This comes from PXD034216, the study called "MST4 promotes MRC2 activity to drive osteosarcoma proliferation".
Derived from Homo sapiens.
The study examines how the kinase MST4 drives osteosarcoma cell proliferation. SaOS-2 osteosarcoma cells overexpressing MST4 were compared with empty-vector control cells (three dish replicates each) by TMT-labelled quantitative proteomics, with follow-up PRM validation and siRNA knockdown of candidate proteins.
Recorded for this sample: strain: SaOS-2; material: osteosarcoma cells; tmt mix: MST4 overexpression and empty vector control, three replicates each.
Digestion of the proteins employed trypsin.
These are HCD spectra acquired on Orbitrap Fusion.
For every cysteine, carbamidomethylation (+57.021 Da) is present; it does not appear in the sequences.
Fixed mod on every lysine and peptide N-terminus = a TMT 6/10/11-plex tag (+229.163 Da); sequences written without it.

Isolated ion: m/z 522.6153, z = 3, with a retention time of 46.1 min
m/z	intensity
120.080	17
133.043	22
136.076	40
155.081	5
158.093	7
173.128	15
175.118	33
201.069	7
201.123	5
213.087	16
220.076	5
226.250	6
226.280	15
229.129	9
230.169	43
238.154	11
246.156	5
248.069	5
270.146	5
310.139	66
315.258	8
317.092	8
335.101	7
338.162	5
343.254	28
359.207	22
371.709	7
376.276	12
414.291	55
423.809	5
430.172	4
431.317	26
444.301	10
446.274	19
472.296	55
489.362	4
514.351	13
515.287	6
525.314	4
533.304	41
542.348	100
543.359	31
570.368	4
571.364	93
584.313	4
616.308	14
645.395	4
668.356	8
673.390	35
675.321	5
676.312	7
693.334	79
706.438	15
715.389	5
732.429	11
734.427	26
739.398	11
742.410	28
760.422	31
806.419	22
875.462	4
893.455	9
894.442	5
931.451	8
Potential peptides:
#1 LAQMSICSSLAR, 99%
Molecular formula: C62[13C]4H117N18[15N]O20S2; Cleavages seen: 10 of 11; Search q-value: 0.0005; Protein match: 3'(2'),5'-bisphosphate nucleotidase 1 (BPNT1, O95861); Taxon: Homo sapiens; Residues the ladder does not order: S9-L10
Assigned peaks:
* 542.348 = b3
* 693.334 = y6
* 414.291 = b2
* 230.169 = whole tag
* 533.304 = y5
* 673.390 = b4
* 175.118 = y1
* 760.422 = b5
* 343.254 = b1
* 742.410 = b5-H2O
* 133.043 = Imm-C(cam)
* 806.419 = y7
* 446.274 = y4
* 173.128 = internal-SI-CO
* 514.351 = a3
* 732.429 = a5
* 229.129 = y2-NH3
* 893.455 = y8
* 315.258 = a1
* 317.092 = internal-CSS-H2O
* 676.312 = y6-NH3
* 158.093 = y1-NH3
* 335.101 = internal-CSS
* 246.156 = y2
* 201.123 = internal-SI
* 338.162 = y6-H2O^2
* 248.069 = internal-CS
* 675.321 = y6-H2O
* 220.076 = internal-CS-CO
* 645.395 = a4